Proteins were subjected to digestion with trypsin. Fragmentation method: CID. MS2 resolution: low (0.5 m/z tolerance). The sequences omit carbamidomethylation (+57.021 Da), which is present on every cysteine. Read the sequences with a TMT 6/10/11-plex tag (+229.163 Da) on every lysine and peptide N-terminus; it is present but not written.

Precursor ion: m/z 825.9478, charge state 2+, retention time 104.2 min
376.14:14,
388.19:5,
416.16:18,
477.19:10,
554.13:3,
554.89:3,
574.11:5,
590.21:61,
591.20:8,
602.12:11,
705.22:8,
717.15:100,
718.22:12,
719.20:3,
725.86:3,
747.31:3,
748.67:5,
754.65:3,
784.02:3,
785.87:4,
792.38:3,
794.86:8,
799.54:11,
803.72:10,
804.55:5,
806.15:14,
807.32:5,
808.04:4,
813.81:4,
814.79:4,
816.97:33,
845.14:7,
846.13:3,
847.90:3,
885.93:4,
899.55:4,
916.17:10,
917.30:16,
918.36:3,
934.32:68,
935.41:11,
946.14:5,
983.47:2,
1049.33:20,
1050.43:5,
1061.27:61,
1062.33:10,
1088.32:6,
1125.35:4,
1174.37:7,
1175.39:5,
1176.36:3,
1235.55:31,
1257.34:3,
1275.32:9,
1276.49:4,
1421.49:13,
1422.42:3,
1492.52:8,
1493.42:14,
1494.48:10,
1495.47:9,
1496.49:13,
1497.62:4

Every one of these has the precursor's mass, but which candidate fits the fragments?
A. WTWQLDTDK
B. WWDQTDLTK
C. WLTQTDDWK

B, WWDQTDLTK. Matched fragment ions of the b and y series: 4 for A, 16 for B and 5 for C.

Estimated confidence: 99%
Peak assignments:
m/z 376.14: y1
m/z 477.19: y2
m/z 590.21: y3
m/z 705.22: y4
m/z 806.15: y5
m/z 934.32: y6
m/z 1049.33: y7
m/z 1235.55: y8
m/z 416.16: b1
m/z 602.12: b2
m/z 717.15: b3
m/z 845.14: b4
m/z 946.14: b5
m/z 1061.27: b6
m/z 1174.37: b7
m/z 1275.32: b8
m/z 917.30: y6-NH3
m/z 1257.34: b8-H2O
m/z 388.19: a1
m/z 574.11: a2
m/z 816.97: precursor-H2O^2
m/z 591.20: y3 13C
m/z 718.22: b3 13C
m/z 807.32: y5 13C
m/z 846.13: b4 13C
m/z 935.41: y6 13C
m/z 1050.43: y7 13C
m/z 1062.33: b6 13C
m/z 1175.39: b7 13C
m/z 1276.49: b8 13C